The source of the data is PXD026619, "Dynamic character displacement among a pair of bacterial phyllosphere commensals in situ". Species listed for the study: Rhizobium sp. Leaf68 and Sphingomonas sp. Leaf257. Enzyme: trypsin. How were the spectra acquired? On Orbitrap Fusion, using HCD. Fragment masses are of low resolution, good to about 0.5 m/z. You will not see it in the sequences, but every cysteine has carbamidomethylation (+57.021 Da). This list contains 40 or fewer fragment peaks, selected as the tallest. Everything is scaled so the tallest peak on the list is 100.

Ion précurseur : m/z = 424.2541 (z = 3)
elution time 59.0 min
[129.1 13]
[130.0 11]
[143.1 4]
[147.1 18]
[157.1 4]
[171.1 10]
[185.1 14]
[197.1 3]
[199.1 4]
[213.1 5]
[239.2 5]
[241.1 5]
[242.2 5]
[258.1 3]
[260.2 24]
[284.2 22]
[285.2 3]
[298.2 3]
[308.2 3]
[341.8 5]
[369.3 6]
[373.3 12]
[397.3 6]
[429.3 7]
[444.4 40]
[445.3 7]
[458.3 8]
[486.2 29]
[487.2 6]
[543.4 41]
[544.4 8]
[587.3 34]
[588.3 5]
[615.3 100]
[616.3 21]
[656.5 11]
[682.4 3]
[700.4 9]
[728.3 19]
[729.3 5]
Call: TRGGGGEIVALLK
Match confidence: 0.99
PTMs: none | Calculated monoisotopic mass: 1269.7405 Da | Precursor mass error: -0.0 ppm | Backbone bonds with an ion: 9 of 12 | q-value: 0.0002 | Precursor neutral mass: 1269.740 Da
Identified fragments: 129.1 = y1-H2O | 147.1 = y1 | 241.1 = b2-NH3 | 242.2 = y2-H2O | 258.1 = b2 | 260.2 = y2 | 298.2 = b3-NH3 | 308.2 = b7++ | 373.3 = y3 | 429.3 = b5 | 444.4 = y4 | 445.3 = y4 isotope | 486.2 = b6 | 487.2 = b6 isotope | 543.4 = y5 | 544.4 = y5 isotope | 615.3 = b7 | 616.3 = b7 isotope | 656.5 = y6 | 728.3 = b8 | 729.3 = b8 isotope